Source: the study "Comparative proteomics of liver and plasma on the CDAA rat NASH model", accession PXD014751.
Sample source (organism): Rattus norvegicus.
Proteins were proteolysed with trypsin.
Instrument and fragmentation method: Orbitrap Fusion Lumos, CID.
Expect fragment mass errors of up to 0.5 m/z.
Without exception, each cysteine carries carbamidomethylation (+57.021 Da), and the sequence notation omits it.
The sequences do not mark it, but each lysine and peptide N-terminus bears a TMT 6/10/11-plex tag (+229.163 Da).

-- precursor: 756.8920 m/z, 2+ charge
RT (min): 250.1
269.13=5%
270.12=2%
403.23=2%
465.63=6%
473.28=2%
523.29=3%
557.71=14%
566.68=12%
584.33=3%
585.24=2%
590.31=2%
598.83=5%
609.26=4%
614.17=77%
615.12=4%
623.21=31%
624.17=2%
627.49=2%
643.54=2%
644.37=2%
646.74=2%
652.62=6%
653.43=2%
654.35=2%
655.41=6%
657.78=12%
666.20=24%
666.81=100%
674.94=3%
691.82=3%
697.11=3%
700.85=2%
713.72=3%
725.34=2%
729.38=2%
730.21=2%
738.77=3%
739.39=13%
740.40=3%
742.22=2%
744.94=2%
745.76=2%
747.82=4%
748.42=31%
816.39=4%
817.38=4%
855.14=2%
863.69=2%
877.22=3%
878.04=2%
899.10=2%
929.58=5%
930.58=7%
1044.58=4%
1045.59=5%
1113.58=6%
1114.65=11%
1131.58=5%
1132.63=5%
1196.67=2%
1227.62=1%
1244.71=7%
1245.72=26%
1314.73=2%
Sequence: IFYYIDSLSY [0.90]
Monoisotopic mass: 1511.7751 Da; Species: Rattus norvegicus; Measured neutral mass: 1511.769 Da; Specificity: one end was not made by the enzyme; Order not fixed by the main ion series: I1-Y4, S9-Y10
Identified fragments:
y2: 269.13
y5: 584.33
b4: 816.39
b5: 929.58
b6: 1044.58
b7-H2O: 1113.58
b7-NH3: 1114.65
b7: 1131.58
b8: 1244.71